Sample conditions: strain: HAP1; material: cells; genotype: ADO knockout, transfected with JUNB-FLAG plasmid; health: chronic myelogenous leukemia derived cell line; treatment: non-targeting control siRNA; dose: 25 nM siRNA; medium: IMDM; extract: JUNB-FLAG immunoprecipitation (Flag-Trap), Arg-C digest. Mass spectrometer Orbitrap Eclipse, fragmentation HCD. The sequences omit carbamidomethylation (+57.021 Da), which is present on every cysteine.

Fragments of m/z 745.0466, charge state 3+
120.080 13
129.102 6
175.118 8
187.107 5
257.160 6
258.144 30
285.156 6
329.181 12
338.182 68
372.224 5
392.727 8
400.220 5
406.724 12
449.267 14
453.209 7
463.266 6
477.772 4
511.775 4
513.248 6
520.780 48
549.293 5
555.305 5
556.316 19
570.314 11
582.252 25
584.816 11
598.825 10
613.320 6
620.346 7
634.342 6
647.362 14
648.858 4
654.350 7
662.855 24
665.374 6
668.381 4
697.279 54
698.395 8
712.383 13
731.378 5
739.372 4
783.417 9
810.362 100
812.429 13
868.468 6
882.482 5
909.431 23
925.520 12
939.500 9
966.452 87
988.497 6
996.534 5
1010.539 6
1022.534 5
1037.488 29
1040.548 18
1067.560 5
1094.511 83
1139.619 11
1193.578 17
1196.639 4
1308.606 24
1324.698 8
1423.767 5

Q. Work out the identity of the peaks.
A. 120.080 is imm. F | 175.118 is y1 | 258.144 is b3 | 285.156 is int(VGAG) | 329.181 is b4 | 338.182 is y2 | 372.224 is a5 | 400.220 is b5 | 406.724 is b8++ | 453.209 is y3 | 463.266 is b9++ | 511.775 is b10-H2O++ | 513.248 is int(HFID) | 520.780 is b10++ | 570.314 is b11++ | 582.252 is y4 | 598.825 is b12++ | 634.342 is b13++ | 647.362 is b7-H2O | 662.855 is b14++ | 665.374 is b7 | 697.279 is y5 | 712.383 is b15++ | 739.372 is parent-NH3+++ | 810.362 is y6 | 909.431 is y7 | 925.520 is b9 | 966.452 is y8 | 988.497 is y18++ | 1022.534 is b10-H2O | 1037.488 is y9 | 1040.548 is b10 | 1094.511 is y10 | 1139.619 is b11 | 1193.578 is y11 | 1196.639 is b12 | 1308.606 is y12 | 1324.698 is b14 | 1423.767 is b15

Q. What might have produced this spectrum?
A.
#1 SGLAAKHFIDVGAGVIDEDYR: confident

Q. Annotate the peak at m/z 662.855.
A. Ion: b14++. m/z: 662.855. Corresponds to the first 14 residues (SGLAAKHFIDVGAG), charge 2+.